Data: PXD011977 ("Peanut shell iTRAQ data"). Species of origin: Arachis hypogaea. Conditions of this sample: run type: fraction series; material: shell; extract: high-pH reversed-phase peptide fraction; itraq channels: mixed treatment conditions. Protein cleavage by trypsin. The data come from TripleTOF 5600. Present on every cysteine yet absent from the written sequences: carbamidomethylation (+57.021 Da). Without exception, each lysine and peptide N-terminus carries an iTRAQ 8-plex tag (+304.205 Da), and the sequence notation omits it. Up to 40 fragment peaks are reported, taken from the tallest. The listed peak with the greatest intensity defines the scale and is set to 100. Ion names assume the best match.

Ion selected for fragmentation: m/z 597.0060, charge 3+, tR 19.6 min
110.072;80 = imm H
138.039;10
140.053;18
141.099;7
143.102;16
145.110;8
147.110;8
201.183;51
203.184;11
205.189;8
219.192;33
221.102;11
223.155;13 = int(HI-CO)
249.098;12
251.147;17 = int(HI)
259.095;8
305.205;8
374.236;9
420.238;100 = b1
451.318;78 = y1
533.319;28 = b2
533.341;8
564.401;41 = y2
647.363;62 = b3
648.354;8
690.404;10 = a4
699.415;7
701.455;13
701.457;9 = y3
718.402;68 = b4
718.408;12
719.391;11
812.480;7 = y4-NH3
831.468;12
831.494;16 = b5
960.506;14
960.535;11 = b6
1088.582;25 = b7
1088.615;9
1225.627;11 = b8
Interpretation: DINALEQHIK [99%]
Calculated monoisotopic mass: 1788.0355 Da | Explained intensity: 65% | Bonds covered: 9 of 9 | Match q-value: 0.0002